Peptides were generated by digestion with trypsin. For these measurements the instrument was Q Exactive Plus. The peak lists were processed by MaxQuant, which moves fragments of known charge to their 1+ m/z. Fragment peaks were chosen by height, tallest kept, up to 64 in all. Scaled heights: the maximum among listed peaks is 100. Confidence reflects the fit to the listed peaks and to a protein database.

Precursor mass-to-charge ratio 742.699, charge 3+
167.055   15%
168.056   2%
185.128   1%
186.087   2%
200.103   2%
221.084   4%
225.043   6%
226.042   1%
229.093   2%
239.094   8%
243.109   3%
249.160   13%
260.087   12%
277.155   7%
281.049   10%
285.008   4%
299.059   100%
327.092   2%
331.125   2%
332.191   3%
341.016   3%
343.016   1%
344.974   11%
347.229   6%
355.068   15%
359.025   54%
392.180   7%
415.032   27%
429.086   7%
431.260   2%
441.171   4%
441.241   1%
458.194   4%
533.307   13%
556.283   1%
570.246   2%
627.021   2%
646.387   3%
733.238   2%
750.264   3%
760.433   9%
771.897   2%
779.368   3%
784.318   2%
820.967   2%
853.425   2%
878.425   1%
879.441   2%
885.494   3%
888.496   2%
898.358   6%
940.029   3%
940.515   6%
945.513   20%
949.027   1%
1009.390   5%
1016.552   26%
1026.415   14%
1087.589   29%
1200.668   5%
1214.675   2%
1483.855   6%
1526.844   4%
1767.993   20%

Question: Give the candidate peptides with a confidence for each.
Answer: YLDYDNNQLAAGQNIWSLK
Certainty: 99%

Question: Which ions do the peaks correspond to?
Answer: {"200.103": "int(AAG)", "249.160": "a2", "277.155": "b2", "347.229": "y3", "392.180": "b3", "533.307": "y4", "646.387": "y5", "760.433": "y6", "784.318": "b6", "888.496": "y7", "898.358": "b7", "945.513": "y8", "1009.390": "b8-NH3", "1016.552": "y9", "1026.415": "b8", "1087.589": "y10", "1200.668": "y11"}

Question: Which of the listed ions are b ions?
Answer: b2, b3, b6, b7 and b8.

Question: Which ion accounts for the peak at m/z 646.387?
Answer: The ion y5 gives the peak at m/z 646.387; it corresponds to the last 5 residues (IWSLK), charge 1+.

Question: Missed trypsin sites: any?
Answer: None present.